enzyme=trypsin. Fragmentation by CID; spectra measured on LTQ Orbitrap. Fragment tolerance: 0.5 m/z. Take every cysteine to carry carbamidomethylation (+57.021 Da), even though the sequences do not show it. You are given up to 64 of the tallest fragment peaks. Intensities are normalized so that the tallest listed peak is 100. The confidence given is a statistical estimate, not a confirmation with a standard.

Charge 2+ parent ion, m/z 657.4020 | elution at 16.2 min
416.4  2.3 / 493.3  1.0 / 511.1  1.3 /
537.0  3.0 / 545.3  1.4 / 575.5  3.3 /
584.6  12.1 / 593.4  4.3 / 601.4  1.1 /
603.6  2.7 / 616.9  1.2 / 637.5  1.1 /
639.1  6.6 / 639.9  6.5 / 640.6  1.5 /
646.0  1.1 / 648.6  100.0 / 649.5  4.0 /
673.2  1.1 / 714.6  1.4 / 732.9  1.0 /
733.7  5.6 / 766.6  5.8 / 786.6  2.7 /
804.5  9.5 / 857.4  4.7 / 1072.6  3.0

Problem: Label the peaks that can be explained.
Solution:
y3	416.4
y9 2+	537.0
y4	545.3
b10 2+ or y10-H2O 2+	584.6
y10 2+	593.4
parent-H2O 2+	648.6
y6	786.6
y7	857.4
y9	1072.6

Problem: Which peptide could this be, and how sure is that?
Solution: QISKAIQELRK, confident, 99%

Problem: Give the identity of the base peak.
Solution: Peak at m/z 648.6, assigned parent-H2O 2+: the whole peptide after loss of water.

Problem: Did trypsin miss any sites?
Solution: 2 found, after K4 and R10.